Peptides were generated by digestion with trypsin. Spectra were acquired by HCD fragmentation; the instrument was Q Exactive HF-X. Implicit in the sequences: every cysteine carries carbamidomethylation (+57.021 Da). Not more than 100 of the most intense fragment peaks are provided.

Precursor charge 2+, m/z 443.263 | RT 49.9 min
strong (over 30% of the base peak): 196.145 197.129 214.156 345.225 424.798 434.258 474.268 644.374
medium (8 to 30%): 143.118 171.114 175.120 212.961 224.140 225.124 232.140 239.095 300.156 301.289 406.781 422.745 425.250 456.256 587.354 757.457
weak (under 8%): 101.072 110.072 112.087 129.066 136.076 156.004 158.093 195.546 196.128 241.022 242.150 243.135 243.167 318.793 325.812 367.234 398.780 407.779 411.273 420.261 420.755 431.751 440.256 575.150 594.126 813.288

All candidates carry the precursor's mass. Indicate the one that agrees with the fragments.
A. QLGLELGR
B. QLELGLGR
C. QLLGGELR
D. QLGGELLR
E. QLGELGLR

Answer: A (QLGLELGR).

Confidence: highly likely
Alternatives: QIGLELGR [less likely]
Annotated peaks (best match): a1 = 101.072 | imm R-NH3 = 112.087 | internal-LG-CO = 143.118 | y1-NH3 = 158.093 | internal-LG = 171.114 | y1 = 175.120 | a2 = 214.156 | b2-H2O = 224.140 | b2-NH3 = 225.124 | y2 = 232.140 | b2 = 242.150 | internal-LE = 243.135 | internal-GLE = 300.156 | y3 = 345.225 | precursor-H2O^2 = 434.258 | y4-H2O = 456.256 | y4 = 474.268 | y5 = 587.354 | y6 = 644.374 | y7 = 757.457